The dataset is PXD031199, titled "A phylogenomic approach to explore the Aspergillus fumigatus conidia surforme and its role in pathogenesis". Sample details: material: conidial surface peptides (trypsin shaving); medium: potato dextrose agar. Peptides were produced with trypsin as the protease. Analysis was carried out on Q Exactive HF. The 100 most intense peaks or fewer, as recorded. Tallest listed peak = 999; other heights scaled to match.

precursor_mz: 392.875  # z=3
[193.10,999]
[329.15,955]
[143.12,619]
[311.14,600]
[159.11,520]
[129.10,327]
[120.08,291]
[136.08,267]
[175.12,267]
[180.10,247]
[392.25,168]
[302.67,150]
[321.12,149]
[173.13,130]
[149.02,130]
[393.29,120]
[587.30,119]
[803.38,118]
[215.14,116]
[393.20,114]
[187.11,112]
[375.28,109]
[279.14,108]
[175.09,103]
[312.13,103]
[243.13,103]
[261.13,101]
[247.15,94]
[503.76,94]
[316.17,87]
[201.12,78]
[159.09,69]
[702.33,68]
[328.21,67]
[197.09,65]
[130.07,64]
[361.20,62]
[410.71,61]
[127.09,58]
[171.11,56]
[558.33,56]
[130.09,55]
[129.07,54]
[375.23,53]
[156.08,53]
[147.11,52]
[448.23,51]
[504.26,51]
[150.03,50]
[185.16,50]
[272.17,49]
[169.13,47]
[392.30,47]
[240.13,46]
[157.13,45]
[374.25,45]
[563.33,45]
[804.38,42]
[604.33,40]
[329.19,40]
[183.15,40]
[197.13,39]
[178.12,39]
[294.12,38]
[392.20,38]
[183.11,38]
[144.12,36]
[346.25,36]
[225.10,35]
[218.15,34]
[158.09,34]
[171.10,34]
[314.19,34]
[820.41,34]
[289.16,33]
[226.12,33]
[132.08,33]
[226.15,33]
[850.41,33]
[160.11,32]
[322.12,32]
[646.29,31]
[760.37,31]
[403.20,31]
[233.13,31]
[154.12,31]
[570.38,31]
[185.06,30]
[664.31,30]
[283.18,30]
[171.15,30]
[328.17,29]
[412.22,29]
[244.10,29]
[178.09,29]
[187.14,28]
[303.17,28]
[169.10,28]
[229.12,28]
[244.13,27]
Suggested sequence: GISVTDSWRR
Est. probability: 99%
PTMs: none
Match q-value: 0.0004
Precursor neutral mass: 1175.603 Da
Residues the ladder does not order: G1-I2, S3-V4, T5-D6, S7-R9
Marked peaks: 143.12 is a2 | 144.12 is a2 iso1 | 158.09 is y1-17 | 159.09 is W immonium | 171.11 is b2 | 175.12 is y1 | 240.13 is b3-18 | 302.67 is y4^2 | 303.17 is y4^2 iso1 | 314.19 is y2-17 | 410.71 is y6^2 | 503.76 is y8^2 | 504.26 is y8^2 iso1 | 587.30 is y4-17 | 604.33 is y4 | 702.33 is y5-17 | 803.38 is y6-17 | 804.38 is y6-17 iso1 | 820.41 is y6